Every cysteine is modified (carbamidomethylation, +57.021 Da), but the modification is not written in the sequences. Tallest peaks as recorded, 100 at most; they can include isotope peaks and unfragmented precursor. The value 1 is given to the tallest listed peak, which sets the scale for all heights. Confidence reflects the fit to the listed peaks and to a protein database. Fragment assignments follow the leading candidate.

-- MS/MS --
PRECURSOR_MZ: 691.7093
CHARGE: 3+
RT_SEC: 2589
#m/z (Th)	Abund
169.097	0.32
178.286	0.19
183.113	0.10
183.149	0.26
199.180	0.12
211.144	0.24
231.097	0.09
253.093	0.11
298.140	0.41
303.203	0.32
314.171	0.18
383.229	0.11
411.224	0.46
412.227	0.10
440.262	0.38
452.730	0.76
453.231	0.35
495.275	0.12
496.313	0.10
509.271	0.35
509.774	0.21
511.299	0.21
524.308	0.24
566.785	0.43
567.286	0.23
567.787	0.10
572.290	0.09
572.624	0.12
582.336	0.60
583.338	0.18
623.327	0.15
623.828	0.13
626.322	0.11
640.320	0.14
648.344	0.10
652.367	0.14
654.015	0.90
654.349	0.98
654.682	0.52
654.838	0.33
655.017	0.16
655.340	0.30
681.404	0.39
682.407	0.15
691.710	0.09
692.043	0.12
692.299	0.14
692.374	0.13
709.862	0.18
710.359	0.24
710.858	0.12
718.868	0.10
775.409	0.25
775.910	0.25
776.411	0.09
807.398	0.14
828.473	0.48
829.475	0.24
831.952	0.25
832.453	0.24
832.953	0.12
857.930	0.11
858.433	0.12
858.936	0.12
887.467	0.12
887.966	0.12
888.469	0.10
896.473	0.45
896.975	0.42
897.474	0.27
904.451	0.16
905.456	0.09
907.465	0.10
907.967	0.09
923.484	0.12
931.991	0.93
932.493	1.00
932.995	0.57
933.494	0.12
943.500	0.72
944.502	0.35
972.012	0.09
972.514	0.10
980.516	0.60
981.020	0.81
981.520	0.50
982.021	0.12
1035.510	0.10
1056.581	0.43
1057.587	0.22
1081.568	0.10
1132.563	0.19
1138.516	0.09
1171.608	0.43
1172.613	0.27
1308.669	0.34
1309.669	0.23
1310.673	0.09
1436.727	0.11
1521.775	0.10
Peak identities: 303.203 is y3 +GVK | 440.262 is y4 +H | 511.299 is y5 +A | 582.336 is y6 +A | 681.404 is y7 +V | 828.473 is y8 +F | 943.500 is y9 +D | 1056.581 is y10 +I | 1171.608 is y11 +D | 1308.669 is y12 +H | 654.838 is y12^2+ | 1436.727 is y13 +Q | 718.868 is y13^2+ | 775.409 is y14^2+ +I | 831.952 is y15^2+ +L | 896.473 is y16^2+ +E | 931.991 is y17^2+ +A | 980.516 is y18^2+ +P | 654.015 is y18^3+ | 211.144 is b2 +IP | 411.224 is b4 +AE | 524.308 is b5 +L | 509.271 is b9^2+ | 623.327 is b11^2+ +ID | 709.862 is y13-18^2+ | 710.359 is y13-17^2+ | 887.467 is y16-18^2+ | 923.484 is y17-17^2+ | 972.012 is y18-17^2+ | 183.149 is a2 | 383.229 is a4 | 496.313 is a5 | 691.710 is precursor^3+ | 169.097 is PA internal | 253.093 is HD internal | 298.140 is PAE internal | 314.171 is AEL internal | 652.367 is PAELIQ internal | 412.227 is b4 iso1 | 509.774 is b9^2+ iso1 | 583.338 is y6 iso1 | 623.828 is b11^2+ iso1 | 654.349 is y18^3+ iso1 | 654.682 is y18^3+ iso2 | 655.017 is y18^3+ iso3 | 655.340 is y12^2+ iso1 | 682.407 is y7 iso1 | 692.043 is precursor^3+ iso1 | 692.374 is precursor^3+ iso2 | 710.858 is y13-17^2+ iso1 | 775.910 is y14^2+ iso1 | 776.411 is y14^2+ iso2 | 829.475 is y8 iso1 | 832.453 is y15^2+ iso1 | 832.953 is y15^2+ iso2 | 887.966 is y16-18^2+ iso1 | 888.469 is y16-18^2+ iso2 | 896.975 is y16^2+ iso1 | 897.474 is y16^2+ iso2 | 932.493 is y17^2+ iso1 | 932.995 is y17^2+ iso2 | 933.494 is y17^2+ iso3 | 944.502 is y9 iso1 | 972.514 is y18-17^2+ iso1 | 981.020 is y18^2+ iso1 | 981.520 is y18^2+ iso2 | 982.021 is y18^2+ iso3 | 1057.587 is y10 iso1 | 1172.613 is y11 iso1 | 1309.669 is y12 iso1 | 1310.673 is y12 iso2
Call: IPAELIQHDIDFVAAHGVK - 0.99
PTMs: none | Molecular formula: C95H149N25O27 | Monoisotopic mass: 2072.1055 Da | Explained intensity: 82% | Bond coverage: 16 of 18 | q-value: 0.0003 | Protein: Putative oxidoreductase YgfK (ygfK, Q8XD75) | Location: 598-616 | Species: Escherichia coli | Measured neutral mass: 2072.106 Da | Stretches of unproven order: G17-K19

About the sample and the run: The specimen is from Escherichia coli. Experimental condition: run type: fraction series; strain: K12; material: affinity pull-down eluate from cell lysate; genotype: SPA-tagged nusG; treatment: anti-FLAG pull-down, bait NusG; extract: sulfo-SDA crosslinked tryptic peptides, peptide size exclusion fraction; fraction: SEC fraction 07. Proteins were digested with trypsin. The experiment used Orbitrap Fusion Lumos as its mass spectrometer.